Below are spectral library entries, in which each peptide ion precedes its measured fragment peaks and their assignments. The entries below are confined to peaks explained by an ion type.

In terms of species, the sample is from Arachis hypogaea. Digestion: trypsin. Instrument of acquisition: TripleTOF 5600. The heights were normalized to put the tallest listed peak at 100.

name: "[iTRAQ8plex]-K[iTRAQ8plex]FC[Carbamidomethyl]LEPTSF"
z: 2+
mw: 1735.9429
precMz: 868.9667
mzs: [253.116, 305.213, 354.165, 451.223, 635.353, 737.514, 742.924, 1016.608, 1044.598, 1157.687, 1286.747, 1466.825, 1571.865, 1736.943]
intensities: [3, 8, 5, 16, 3, 7, 6, 6, 6, 8, 20, 5, 6, 100]
annotation: ["y2+", "cleaved tag", "y3+", "y4+", "b5-NH3++", "b1+", "b7++", "a3+", "b3+", "b4+", "b5+", "b7-H2O+", "b8+", "precursor+"]
ID confidence: very high, 99%